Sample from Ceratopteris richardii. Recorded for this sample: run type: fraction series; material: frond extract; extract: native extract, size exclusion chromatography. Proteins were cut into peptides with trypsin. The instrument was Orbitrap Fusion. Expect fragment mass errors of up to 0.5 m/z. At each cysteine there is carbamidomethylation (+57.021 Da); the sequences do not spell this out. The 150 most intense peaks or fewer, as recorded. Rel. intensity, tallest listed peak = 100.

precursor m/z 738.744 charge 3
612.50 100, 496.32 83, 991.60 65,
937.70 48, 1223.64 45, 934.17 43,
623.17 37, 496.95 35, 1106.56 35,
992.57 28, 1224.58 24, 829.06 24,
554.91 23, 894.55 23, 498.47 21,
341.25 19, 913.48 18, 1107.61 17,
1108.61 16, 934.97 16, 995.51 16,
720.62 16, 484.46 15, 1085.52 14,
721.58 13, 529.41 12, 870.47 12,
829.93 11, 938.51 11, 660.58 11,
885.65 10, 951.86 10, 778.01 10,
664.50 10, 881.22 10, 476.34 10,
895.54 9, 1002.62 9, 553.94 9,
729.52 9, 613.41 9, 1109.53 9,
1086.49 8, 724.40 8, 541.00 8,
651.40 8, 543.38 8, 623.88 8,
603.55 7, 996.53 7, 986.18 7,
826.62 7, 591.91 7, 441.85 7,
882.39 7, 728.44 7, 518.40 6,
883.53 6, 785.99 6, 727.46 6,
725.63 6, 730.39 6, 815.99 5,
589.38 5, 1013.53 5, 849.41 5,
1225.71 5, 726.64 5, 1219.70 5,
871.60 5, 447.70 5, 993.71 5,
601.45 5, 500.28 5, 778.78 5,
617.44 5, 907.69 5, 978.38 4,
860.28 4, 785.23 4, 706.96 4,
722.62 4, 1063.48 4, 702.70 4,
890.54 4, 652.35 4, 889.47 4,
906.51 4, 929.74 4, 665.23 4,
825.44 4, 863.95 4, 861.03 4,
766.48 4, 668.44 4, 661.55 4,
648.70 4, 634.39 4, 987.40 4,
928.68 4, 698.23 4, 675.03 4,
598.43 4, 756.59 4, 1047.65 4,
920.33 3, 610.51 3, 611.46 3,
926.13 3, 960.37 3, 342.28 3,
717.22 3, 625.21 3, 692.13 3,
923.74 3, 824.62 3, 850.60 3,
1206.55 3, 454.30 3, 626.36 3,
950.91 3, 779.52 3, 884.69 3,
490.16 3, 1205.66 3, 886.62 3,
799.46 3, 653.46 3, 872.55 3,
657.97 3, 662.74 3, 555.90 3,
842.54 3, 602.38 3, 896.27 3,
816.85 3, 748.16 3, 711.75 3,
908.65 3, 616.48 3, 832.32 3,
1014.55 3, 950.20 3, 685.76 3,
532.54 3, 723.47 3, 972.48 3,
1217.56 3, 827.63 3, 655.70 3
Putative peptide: PIYNHVTGLLDPPETILPPK
Conf.: 0.99
Molecular formula: C104H164N24O29
Backbone bonds with an ion: 11 of 19
Residues whose order the peaks leave open: P1-I2, Y3-H5, G8-L9, P13-E14, T15-I16, P18-K20
Annotated peaks:
- y3, 341.25
- y4, 454.30
- y9++, 496.32
- b9++, 498.47
- y10++, 553.94
- b10++, 554.91
- b11++, 612.50
- b5, 625.21
- y6, 668.44
- b6, 724.40
- b7, 825.44
- b16++, 881.22
- y8, 894.55
- y8 isotope, 895.54
- b17++, 937.70
- y9, 991.60
- y9 isotope, 992.57
- b9, 995.51
- b9 isotope, 996.53
- y18++, 1002.62
- y10, 1106.56
- y10 isotope, 1107.61
- y11, 1219.70
- b11, 1223.64
- b11 isotope, 1224.58